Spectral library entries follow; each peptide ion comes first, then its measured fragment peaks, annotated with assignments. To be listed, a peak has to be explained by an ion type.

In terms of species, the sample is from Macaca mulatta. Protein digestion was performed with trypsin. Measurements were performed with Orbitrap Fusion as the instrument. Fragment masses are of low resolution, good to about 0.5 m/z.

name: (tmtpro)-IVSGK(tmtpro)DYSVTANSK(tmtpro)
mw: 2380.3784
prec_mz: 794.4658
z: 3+
data:
  451.41: 391  # y1
  604.42: 509  # b3
  652.45: 652  # y3
  729.98: 465  # b8 2+
  779.64: 886  # b9 2+
  824.56: 869  # y5
  922.69: 421  # b12 2+
  923.48: 424  # y6
  1010.69: 444  # y7
  1173.82: 999  # y8
Assignment confidence: 0.99

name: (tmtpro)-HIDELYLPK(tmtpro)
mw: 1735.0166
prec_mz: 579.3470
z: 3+
data:
  274.75: 55  # y2 2+
  400.27: 32  # b4 2+
  442.31: 21  # b1
  451.37: 70  # y1
  452.43: 13  # y1 isotope
  456.84: 130  # b5 2+
  524.87: 55  # y6-H2O 2+
  529.38: 31  # b6-H2O 2+
  538.36: 640  # b6 2+
  548.43: 999  # y2
  549.41: 248  # y2 isotope
  555.45: 42  # b2
  594.91: 780  # b7 2+
  661.52: 135  # y3
  662.50: 41  # y3 isotope
  670.44: 44  # b3
  671.43: 17  # b3 isotope
  799.50: 15  # b4
  824.61: 47  # y4
  825.60: 16  # y4 isotope
  1075.64: 27  # b6
  1076.60: 15  # b6 isotope
  1188.75: 38  # b7
  1189.72: 26  # b7 isotope
Assignment confidence: 0.99

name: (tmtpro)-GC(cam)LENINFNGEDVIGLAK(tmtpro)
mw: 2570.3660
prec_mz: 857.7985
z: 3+
data:
  451.38: 785  # y1
  452.32: 96  # y1 isotope
  522.34: 999  # b2 or y2
  635.48: 249  # y3
  692.51: 872  # y4
  693.47: 159  # y4 isotope
  764.38: 78  # b4
  787.53: 47  # y5-H2O
  790.98: 46  # y12 2+
  805.53: 261  # y5
  806.61: 56  # y5 isotope
  834.42: 169  # b12 2+
  883.91: 512  # b13 2+
  931.51: 104  # b14-H2O 2+
  940.51: 787  # b14 2+
  969.02: 537  # y15 2+ or b15 2+
  991.55: 258  # b6
  992.64: 53  # b6 isotope
  1016.56: 171  # b16-H2O 2+ or y16-H2O 2+
  1025.57: 740  # y16 2+ or b16 2+
  1061.08: 879  # b17 2+
  1105.66: 103  # b7 or y17 2+
  1252.71: 117  # b8
  1253.63: 46  # b8 isotope
Assignment confidence: 0.99